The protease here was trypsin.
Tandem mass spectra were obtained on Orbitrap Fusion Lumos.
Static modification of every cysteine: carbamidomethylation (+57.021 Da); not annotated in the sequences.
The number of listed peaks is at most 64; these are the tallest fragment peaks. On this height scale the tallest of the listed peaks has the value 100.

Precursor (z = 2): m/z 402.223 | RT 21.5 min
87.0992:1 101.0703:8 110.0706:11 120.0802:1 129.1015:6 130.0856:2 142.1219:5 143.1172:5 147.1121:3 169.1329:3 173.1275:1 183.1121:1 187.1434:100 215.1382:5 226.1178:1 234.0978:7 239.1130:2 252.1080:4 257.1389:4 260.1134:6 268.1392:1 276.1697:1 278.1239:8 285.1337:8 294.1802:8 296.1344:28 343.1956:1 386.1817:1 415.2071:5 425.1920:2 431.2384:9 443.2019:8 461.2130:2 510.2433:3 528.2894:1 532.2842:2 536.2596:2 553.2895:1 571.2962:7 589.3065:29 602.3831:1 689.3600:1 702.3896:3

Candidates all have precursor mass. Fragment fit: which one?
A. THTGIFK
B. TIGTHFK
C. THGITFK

B, namely TIGTHFK. b and y ions matched: 4 for A, 7 for B and 5 for C.

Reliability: confident, 99%
Peak assignments: a2 187.1434, y5 589.3065, int(GTH) 296.1344, Imm-H 110.0706, y3 431.2384, int(GTHF) 443.2019, int(HF) 285.1337, y2 294.1802, int(GTH-18) 278.1239, y5-18 571.2962, y1-18 129.1015, b2 215.1382, int(HF-28) 257.1389, y6 702.3896, y1 147.1121, y1-17 130.0856, int(TH) 239.1130, y4 532.2842, Imm-F 120.0802, y2-18 276.1697, int(THF) 386.1817